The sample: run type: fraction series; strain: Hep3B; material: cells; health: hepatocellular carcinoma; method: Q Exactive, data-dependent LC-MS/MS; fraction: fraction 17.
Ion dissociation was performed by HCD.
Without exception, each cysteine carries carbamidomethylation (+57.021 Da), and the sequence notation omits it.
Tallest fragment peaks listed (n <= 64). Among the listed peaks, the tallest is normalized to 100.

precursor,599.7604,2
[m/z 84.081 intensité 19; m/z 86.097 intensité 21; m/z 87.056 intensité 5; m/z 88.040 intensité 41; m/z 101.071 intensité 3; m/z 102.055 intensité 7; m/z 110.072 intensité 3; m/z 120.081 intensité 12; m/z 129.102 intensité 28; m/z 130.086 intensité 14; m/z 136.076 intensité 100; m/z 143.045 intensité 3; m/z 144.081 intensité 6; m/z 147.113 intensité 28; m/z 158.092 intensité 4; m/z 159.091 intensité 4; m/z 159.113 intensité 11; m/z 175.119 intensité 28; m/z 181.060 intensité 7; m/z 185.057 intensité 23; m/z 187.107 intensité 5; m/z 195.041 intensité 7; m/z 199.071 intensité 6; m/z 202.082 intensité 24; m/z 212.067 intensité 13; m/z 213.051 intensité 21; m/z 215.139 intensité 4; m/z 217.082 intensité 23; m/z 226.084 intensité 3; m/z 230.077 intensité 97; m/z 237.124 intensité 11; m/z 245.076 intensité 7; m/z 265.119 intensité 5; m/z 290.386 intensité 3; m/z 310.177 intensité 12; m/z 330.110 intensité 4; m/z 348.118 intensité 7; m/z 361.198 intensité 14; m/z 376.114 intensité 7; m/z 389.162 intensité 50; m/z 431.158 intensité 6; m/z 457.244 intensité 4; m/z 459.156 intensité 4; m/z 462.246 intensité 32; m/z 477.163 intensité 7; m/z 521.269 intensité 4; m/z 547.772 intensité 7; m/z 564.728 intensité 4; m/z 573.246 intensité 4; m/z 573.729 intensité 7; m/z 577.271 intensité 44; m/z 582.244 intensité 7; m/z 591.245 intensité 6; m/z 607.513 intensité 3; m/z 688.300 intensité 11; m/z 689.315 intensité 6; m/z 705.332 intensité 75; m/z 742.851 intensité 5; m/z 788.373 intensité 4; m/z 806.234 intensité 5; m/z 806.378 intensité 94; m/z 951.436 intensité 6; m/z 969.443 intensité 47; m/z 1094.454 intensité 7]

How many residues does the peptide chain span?
It has 9 residues.

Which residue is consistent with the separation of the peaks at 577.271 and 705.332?
Spacing 128.061 -> glutamine (Q), residue mass 128.059.

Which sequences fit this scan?
DNYTQDTWR
Probability correct: 0.99
Other possibilities: none

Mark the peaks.
y(1) +R at 175.119, y(2) +W at 361.198, y(3) +T at 462.246, y(4) +D at 577.271, y(5) +Q at 705.332, y(6) +T at 806.378, y(7) +Y at 969.443, b(2) +DN at 230.077, y(1)-NH3 at 158.092, y(5)-NH3 at 688.300, y(6)-H2O at 788.373, y(7)-H2O at 951.436, b(2)-H2O at 212.067, b(2)-NH3 at 213.051, b(3)-NH3 at 376.114, b(4)-NH3 at 477.163, a(1) at 88.040, a(2) at 202.082, parent-NH3^2 at 591.245, internal DT-H2O at 199.071, internal DT at 217.082, internal YT-CO at 237.124, internal YT at 265.119, immonium N at 87.056, immonium Q at 101.071, immonium Y at 136.076, immonium W at 159.091

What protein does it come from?
Cullin-4A (CUL4A, Q13619), residues 56 to 64.